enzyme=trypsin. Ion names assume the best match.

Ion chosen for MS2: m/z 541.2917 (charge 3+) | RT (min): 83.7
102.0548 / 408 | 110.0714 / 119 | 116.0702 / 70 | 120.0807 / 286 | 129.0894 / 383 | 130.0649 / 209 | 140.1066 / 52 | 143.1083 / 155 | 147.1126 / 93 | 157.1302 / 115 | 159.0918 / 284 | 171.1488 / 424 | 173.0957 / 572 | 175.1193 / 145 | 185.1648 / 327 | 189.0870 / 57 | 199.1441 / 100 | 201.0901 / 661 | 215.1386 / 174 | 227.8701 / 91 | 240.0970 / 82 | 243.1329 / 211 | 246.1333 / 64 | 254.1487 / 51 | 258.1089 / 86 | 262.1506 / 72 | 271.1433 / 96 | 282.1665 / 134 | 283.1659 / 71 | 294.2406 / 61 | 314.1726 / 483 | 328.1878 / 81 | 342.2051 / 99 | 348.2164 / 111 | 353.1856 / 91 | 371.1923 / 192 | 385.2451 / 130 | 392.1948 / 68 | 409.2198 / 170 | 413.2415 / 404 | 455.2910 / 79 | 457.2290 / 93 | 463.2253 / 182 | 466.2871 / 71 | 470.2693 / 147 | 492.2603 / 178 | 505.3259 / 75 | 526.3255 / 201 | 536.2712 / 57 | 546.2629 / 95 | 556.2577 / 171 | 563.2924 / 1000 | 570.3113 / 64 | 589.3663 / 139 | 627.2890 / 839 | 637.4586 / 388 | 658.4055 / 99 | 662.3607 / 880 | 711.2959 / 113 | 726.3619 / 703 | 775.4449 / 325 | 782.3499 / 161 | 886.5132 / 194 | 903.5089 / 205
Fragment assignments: 175.1193 = y1+ | 262.1506 = y2+ | 409.2198 = y3+ | 556.2577 = y4+ | 627.2890 = y5+ | 726.3619 = y6+ | 201.0901 = b2+ | 314.1726 = b3+ | 413.2415 = b4+ | 526.3255 = b5+ | 392.1948 = y3-NH3+ | 492.2603 = y4-CH4SO+ | 563.2924 = y5-CH4SO+ | 662.3607 = y6-CH4SO+ | 775.4449 = y7-CH4SO+ | 903.5089 = y8-CH4SO+ | 385.2451 = a4+ | 342.2051 = int EIV | 353.1856 = int LEQ-H2O | 371.1923 = int LEQ | 455.2910 = int EIVL | 102.0548 = immonium E | 120.0807 = immonium F
Peptide matches:
1) AEIVLEQIVAM[+15.9949]FSR (firm, 99%)
Chemical formula: C72H120N18O22S; Theoretical neutral mass: 1620.8545 Da; Error: -0.8 ppm; Bonds covered: 10 of 13; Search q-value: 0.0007; Neutral mass: 1620.853 Da; Order not shown by the fragments: A1-E2, E6-I8